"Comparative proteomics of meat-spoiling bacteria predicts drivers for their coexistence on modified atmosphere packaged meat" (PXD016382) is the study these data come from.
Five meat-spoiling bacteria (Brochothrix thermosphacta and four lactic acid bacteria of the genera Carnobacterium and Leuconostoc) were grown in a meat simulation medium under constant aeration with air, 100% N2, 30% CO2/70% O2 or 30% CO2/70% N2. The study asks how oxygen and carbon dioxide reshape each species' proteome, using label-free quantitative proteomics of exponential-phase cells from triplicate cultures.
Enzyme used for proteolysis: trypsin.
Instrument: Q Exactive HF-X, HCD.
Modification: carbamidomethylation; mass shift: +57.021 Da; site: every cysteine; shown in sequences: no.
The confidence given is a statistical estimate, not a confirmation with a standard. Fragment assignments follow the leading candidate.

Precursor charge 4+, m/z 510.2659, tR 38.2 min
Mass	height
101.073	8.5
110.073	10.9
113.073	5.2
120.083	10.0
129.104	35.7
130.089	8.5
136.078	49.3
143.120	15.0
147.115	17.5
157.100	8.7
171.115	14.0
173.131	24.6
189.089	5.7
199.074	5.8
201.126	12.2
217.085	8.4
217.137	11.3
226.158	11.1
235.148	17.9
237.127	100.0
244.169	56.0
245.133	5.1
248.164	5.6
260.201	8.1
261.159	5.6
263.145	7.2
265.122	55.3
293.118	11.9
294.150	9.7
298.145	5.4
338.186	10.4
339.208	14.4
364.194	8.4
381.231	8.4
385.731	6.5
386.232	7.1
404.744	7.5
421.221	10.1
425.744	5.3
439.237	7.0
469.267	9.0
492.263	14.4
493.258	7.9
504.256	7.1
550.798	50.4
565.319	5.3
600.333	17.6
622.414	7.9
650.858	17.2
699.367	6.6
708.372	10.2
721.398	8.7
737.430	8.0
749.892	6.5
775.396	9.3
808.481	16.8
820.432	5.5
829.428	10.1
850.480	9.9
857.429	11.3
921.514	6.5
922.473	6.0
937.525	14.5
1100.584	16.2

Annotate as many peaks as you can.
147.115 (y1); 244.169 (y2); 381.231 (y3); 622.414 (y5); 808.481 (y7); 404.744 (y7++); 937.525 (y8); 469.267 (y8++); 1100.584 (y9); 550.798 (y9++); 600.333 (y10++); 650.858 (y11++); 708.372 (y12++); 265.122 (b2); 364.194 (b3); 129.104 (y1-H2O); 130.089 (y1-NH3); 226.158 (y2-H2O); 699.367 (y12-H2O++); 749.892 (y13-H2O++); 504.256 (b5-H2O); 237.127 (a2); 157.100 (int(VG)); 173.131 (int(TV-CO)); 189.089 (int(TD-CO)); 199.074 (int(TD-H2O)); 201.126 (int(TV)); 217.085 (int(TD)); 235.148 (int(YV-CO)); 263.145 (int(YV)); 293.118 (int(YE)); 110.073 (H immonium); 136.078 (Y immonium)

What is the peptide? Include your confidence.
#1 TYVGTTDTVYEADKLHPK (prob. 0.99)